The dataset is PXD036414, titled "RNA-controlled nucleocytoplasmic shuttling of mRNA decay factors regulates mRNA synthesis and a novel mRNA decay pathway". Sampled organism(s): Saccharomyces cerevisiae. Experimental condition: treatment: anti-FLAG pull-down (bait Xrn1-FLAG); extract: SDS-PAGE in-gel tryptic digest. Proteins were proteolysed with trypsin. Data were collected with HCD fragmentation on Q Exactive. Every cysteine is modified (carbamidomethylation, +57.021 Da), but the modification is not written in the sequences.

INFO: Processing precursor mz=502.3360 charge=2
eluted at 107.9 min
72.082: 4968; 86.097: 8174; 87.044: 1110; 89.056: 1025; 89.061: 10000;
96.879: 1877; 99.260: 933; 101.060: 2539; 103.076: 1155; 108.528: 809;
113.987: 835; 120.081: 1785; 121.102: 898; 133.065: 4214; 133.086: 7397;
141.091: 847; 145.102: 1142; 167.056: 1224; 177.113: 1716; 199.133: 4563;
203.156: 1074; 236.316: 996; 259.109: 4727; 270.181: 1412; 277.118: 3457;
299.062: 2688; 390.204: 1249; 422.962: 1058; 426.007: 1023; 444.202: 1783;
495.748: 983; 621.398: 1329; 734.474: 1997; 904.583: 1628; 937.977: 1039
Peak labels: 86.097: imm. L/I | 72.082: imm. V | 734.474: y6 | 120.081: imm. F | 904.583: y8 | 270.181: b3 | 621.398: y5
Best hit: VGIITLFLK, probable, 90%
Modified residues: none | Matched intensity: 25% | Bonds covered: 3 of 8 | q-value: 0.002 | Protein: Glucose-signaling factor 2 (GSF2, Q04697) | Location: 191-199 | Protein's organism: Saccharomyces cerevisiae | Residues whose order the peaks leave open: G2-I3, T5-K9